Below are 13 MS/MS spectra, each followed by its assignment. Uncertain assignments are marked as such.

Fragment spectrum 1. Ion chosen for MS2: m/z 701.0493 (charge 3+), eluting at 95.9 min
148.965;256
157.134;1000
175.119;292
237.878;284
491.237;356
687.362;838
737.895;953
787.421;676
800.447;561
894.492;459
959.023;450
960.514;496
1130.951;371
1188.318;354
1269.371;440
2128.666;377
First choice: ALETLVPVDIIDLPVGMQR, carrying a sodium ion in place of a proton (+21.982 Da) at an undetermined site (90%)
Assigned peaks: 157.134 [a2], 175.119 [y1], 491.237 [y4], 687.362 [y6], 737.895 [y13++], 787.421 [y14++], 800.447 [y7], 894.492 [y16++], 959.023 [y17++], 960.514 [b9]

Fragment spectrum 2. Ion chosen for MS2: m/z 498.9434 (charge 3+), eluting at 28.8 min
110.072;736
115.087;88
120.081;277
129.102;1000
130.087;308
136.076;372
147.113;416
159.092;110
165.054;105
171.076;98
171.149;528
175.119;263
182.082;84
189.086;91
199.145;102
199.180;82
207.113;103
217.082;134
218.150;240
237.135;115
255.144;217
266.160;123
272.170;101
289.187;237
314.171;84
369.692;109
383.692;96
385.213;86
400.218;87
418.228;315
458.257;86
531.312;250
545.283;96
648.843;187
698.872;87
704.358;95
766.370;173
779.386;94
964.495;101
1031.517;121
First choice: VVHKEED[Methyl]LIEAAK (40%) or VVHKEE[Methyl]DLIEAAK (25%) or VVHKE[Methyl]EDLIEAAK (25%)
Positional isomers that this scan does not fully resolve.
Assigned peaks for the first candidate: 110.072 [imm(H)], 129.102 [y1-H2O], 130.087 [y1-NH3], 147.113 [y1], 171.149 [a2], 199.145 [b2], 218.150 [y2], 237.135 [int VH], 266.160 [y5++], 289.187 [y3], 314.171 [int IEA], 400.218 [y4-H2O], 418.228 [y4], 531.312 [y5], 648.843 [y11++], 1031.517 [y9]

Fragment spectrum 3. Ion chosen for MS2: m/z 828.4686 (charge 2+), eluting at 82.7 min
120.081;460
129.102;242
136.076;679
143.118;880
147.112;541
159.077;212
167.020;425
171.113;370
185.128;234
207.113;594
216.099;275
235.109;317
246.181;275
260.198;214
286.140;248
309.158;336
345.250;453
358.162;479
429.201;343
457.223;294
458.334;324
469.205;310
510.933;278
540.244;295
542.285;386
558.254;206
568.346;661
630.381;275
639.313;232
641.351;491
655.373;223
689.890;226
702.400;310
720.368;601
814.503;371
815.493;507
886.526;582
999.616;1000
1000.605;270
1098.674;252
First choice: not identified

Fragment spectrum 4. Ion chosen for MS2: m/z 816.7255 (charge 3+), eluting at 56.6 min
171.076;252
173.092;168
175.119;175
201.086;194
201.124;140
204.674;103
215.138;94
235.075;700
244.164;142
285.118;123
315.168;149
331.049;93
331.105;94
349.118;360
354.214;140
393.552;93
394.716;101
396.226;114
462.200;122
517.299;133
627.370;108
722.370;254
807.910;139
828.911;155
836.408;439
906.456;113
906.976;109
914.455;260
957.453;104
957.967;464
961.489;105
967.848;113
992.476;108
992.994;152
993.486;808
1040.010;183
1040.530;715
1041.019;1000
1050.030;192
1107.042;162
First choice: M[Oxidation]SNILNPGRGVNMGDGWETARR with an M+1 precursor (60%)
Assigned peaks: 171.076 [b2-CH4SO], 175.119 [y1], 235.075 [b2], 285.118 [b3-CH4SO], 315.168 [int SNI], 331.105 [b3-H2O], 349.118 [b3], 462.200 [b4], 993.486 [y18++], 1041.019 [y19-H2O++], 1050.030 [y19++], 1107.042 [y20++]

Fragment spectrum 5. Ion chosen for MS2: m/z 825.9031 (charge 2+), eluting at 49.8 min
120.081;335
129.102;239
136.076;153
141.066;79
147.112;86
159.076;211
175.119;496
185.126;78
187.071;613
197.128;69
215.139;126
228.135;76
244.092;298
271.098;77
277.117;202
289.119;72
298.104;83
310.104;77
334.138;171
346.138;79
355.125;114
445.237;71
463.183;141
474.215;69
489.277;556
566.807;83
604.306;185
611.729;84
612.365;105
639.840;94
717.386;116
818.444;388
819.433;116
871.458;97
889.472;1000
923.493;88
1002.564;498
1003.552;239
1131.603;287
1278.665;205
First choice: no confident match

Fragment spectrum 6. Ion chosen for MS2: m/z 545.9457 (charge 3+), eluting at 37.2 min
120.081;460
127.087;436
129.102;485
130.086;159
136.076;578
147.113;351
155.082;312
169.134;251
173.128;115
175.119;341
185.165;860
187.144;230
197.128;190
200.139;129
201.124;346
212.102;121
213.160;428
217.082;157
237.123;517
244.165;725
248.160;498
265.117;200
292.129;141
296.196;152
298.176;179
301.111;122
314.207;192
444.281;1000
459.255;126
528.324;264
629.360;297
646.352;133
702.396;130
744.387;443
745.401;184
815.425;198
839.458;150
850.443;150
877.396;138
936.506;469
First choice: LVTYQTDAN[Deamidated]GQPVTK (99%)
Bonds covered: 8 of 14 | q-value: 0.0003
Assigned peaks: 129.102 [y1-H2O], 130.086 [y1-NH3], 136.076 [imm(Y)], 147.113 [y1], 169.134 [int PV-CO], 173.128 [int VT-CO], 185.165 [a2], 197.128 [int PV], 201.124 [int VT], 213.160 [b2], 217.082 [int TD], 237.123 [int TY-CO], 248.160 [y2], 265.117 [int TY], 292.129 [int YQ], 296.196 [b3-H2O], 298.176 [int PVT], 301.111 [int N[Deamidated]GQ], 314.207 [b3], 444.281 [y4], 459.255 [b4-H2O], 629.360 [y6], 744.387 [y7], 815.425 [y8]

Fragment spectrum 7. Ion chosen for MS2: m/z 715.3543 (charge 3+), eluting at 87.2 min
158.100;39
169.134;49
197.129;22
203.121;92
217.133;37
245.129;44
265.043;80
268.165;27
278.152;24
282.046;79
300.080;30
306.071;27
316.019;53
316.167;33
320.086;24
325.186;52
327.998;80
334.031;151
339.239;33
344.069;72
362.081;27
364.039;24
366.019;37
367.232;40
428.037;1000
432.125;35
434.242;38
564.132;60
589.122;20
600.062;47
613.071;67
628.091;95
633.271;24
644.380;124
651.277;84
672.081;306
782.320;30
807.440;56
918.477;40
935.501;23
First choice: MVPFAGYDMPVQYPLGVMK with an M+1 precursor (90%)
Bonds covered: 5 of 18 | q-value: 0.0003
Assigned peaks: 203.121 [a2], 278.152 [y2], 434.242 [y4], 644.380 [y6], 807.440 [y7], 918.477 [y8-NH3], 935.501 [y8]

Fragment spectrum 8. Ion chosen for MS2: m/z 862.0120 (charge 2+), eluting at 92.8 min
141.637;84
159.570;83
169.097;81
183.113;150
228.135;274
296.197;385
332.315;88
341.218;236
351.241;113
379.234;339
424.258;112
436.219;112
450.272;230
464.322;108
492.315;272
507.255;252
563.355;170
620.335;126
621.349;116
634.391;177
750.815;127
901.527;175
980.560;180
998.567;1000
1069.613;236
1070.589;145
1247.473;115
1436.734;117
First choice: VTILNLAPPAIIAAW[Dioxidation]K (40%)
Assigned peaks: 169.097 [int AP], 183.113 [b2-H2O], 228.135 [int LN], 296.197 [b3-H2O], 341.218 [int ILN], 379.234 [int LAPP], 436.219 [y3], 492.315 [int PPAII], 507.255 [y4], 563.355 [int PPAIIA], 620.335 [y5], 901.527 [y8], 998.567 [y9], 1069.613 [y10]

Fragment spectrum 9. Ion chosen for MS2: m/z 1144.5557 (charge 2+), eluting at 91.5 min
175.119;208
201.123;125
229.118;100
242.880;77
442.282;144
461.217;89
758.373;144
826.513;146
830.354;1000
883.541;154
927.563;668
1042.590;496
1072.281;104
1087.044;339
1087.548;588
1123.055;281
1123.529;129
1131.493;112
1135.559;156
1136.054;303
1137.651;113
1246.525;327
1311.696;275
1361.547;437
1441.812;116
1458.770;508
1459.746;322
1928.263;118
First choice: DLLSTYDFPGDDTPIIIGSAR with a sodium ion in place of a proton (+21.982 Da); the site is not settled (40%)
Assigned peaks: 175.119 [y1], 201.123 [a2], 229.118 [b2], 826.513 [y8], 830.354 [b7], 927.563 [y9], 1042.590 [y10], 1087.044 [y20++], 1087.548 [y20++ iso1], 1131.493 [b10], 1135.559 [p-H2O++], 1136.054 [p-NH3++], 1246.525 [b11], 1311.696 [y13], 1361.547 [b12], 1458.770 [y14]

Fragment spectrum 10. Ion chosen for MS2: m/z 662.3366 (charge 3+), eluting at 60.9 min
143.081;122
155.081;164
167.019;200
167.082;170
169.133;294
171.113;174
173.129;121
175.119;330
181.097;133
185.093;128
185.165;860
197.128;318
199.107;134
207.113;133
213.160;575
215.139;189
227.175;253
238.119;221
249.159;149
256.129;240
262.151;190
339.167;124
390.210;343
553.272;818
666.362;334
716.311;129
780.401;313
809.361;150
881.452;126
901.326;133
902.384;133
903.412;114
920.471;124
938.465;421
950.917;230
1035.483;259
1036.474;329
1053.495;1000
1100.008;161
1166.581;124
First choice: VLYSTGPTIN[Deamidated]GTNLYQSR (90%)
Bonds covered: 11 of 17
Assigned peaks: 155.081 [int GP], 171.113 [int PT-CO], 175.119 [y1], 181.097 [int PT-H2O], 185.165 [a2], 197.128 [int TI-H2O], 199.107 [int PT], 213.160 [b2], 215.139 [int TI], 238.119 [int TGP-H2O], 256.129 [int TGP], 262.151 [y2], 390.210 [y3], 553.272 [y4], 666.362 [y5], 780.401 [y6], 881.452 [y7], 938.465 [y8], 1035.483 [y9-H2O], 1036.474 [y9-NH3], 1053.495 [y9], 1166.581 [y10]

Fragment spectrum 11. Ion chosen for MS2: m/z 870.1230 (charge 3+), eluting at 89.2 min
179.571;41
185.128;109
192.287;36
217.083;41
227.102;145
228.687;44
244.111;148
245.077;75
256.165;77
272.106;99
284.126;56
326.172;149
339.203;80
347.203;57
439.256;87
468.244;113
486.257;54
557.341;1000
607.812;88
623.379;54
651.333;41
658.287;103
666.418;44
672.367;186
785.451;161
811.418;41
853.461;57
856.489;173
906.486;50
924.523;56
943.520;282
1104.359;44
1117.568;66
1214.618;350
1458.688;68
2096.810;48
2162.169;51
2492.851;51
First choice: AIATEPEVLLLDEPC[Propionamide]SALDPIATR (75%)
Assigned peaks: 185.128 [b2], 217.083 [int DE-CO], 227.102 [int EP], 244.111 [int PC[Propionamide]-CO], 245.077 [int DE], 256.165 [b3], 272.106 [int PC[Propionamide]], 326.172 [int PEV], 339.203 [b4-H2O], 347.203 [y3], 439.256 [int PEVL], 468.244 [b5-H2O], 486.257 [b5], 557.341 [y5], 607.812 [y11++], 658.287 [int PC[Propionamide]SALD], 672.367 [y6], 785.451 [y7], 811.418 [b8], 856.489 [y8], 906.486 [b9-H2O], 943.520 [y9], 1117.568 [y10], 1214.618 [y11], 1458.688 [y13]

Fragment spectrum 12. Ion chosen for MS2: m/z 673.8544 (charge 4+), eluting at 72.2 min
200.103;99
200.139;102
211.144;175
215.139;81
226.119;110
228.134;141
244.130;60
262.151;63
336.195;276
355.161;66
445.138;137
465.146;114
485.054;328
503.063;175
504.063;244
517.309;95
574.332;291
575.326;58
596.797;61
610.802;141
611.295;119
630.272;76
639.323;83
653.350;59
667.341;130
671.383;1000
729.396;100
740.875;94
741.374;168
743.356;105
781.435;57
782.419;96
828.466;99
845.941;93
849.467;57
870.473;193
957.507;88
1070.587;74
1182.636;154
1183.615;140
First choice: DAKAEDIVSPGHIFPLMAQPGGTLAR with an M+1 precursor (90%)
Bonds covered: 10 of 25 | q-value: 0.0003
Assigned peaks: 200.103 [int AQ], 200.139 [int AK], 211.144 [int PL], 215.139 [int TL], 226.119 [int QP], 336.195 [y7++], 517.309 [y5], 574.332 [y6], 610.802 [b12++], 630.272 [b6], 667.341 [b13++], 671.383 [y7], 740.875 [b14++], 741.374 [b14++ iso1], 743.356 [b7], 781.435 [y8-H2O], 782.419 [y8-NH3], 845.941 [b16++], 870.473 [y9]

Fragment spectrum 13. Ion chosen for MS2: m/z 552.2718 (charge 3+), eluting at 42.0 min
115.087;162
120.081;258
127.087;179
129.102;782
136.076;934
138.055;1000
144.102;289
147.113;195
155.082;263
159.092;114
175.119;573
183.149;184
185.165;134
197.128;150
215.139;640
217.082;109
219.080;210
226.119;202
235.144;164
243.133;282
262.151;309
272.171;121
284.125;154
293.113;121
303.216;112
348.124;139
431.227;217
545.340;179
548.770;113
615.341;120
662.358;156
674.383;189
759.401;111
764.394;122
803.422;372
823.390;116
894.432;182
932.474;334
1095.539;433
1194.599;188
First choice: unknown

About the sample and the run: Proteins were cut into peptides with trypsin. Note that the data were acquired on Q Exactive with HCD fragmentation.